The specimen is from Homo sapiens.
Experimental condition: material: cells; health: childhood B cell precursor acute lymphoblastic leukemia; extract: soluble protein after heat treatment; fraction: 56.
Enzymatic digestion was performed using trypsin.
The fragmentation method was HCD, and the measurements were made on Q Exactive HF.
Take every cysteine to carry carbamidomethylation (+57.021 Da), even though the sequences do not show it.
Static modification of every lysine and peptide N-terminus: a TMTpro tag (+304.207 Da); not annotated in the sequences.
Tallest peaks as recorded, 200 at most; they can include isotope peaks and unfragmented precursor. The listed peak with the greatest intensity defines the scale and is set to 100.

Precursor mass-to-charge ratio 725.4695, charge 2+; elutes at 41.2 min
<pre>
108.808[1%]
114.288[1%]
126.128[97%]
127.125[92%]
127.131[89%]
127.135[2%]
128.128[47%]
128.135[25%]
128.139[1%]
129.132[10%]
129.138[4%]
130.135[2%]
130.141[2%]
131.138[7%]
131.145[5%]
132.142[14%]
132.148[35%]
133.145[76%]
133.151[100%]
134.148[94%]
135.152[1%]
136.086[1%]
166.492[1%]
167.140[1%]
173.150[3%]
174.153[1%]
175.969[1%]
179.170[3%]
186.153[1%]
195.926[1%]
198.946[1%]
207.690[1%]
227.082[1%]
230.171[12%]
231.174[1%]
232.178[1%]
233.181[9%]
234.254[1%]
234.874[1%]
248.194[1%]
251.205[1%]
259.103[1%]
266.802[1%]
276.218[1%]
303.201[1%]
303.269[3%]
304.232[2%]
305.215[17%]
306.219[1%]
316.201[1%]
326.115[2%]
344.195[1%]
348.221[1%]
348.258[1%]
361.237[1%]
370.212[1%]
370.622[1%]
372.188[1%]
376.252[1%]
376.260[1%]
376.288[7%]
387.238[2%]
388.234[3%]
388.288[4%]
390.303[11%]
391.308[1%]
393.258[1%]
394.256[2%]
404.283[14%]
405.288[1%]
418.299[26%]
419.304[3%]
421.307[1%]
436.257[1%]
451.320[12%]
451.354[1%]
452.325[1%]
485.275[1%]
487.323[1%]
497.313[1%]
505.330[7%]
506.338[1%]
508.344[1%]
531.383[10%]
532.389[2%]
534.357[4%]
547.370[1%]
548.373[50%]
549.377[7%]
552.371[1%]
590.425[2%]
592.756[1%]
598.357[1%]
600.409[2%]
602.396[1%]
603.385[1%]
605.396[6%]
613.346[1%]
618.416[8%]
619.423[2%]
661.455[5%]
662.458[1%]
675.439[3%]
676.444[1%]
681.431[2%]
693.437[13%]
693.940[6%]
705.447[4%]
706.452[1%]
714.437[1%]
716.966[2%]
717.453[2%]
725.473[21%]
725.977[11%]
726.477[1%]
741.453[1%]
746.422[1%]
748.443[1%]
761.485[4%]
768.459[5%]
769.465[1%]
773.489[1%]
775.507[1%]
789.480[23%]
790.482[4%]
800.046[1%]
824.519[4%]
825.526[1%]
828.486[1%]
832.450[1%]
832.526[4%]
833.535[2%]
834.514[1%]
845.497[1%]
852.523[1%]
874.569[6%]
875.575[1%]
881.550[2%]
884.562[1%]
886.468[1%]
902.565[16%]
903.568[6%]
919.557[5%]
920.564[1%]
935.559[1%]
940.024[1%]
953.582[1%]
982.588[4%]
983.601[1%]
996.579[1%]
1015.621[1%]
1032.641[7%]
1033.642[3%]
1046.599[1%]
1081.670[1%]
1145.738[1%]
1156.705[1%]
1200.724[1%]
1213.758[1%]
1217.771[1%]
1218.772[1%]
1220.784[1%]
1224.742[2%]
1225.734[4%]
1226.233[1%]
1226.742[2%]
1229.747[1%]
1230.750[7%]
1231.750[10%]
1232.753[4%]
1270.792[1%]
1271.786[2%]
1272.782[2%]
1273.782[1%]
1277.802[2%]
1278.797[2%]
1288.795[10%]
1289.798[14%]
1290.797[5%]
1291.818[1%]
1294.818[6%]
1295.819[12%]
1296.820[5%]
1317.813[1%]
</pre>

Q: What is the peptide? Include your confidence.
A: ILSGNLPK
Est. probability: 99%

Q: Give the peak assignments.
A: y1 = 451.32, y2 = 548.37, y3 = 661.46, y4 = 775.51, y5 = 832.53, y6 = 919.56, y7 = 1032.64, b1 = 418.30, b2 = 531.38, b3 = 618.42, b4 = 675.44, b5 = 789.48, b6 = 902.57, y7-NH3 = 1015.62, b3-H2O = 600.41, b6-H2O = 884.56, b7-NH3 = 982.59, a1 = 390.30, a3 = 590.43, a5 = 761.49, a6 = 874.57, precursor(2+) = 725.47, int SGN = 259.10, int LSGN = 372.19, whole tag = 305.22, tag reporter = 126.13, tag reporter = 127.13, tag reporter = 127.13, tag reporter = 127.14, tag reporter = 128.13, tag reporter = 128.14, tag reporter = 128.14, tag reporter = 129.13, tag reporter = 129.14, tag reporter = 130.14, tag reporter = 130.14, tag reporter = 131.14, tag reporter = 131.15, tag reporter = 132.14, tag reporter = 132.15, tag reporter = 133.15, tag reporter = 133.15, tag reporter = 134.15, tag reporter = 135.15, whole tag isotope = 306.22, a1 isotope = 391.31, b1 isotope = 419.30, y1 isotope = 452.33, b2 isotope = 532.39, y2 isotope = 549.38, b3 isotope = 619.42, y3 isotope = 662.46, b4 isotope = 676.44, precursor(2+) isotope = 725.98, precursor(2+) 2nd isotope = 726.48, b5 isotope = 790.48, y5 isotope = 833.54, a6 isotope = 875.58, b6 isotope = 903.57, y6 isotope = 920.56, y7 isotope = 1033.64

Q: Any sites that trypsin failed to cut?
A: No missed cleavages.

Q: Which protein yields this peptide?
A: Vacuolar protein sorting-associated protein 53 homolog (VPS53, Q5VIR6), residues 512 to 519.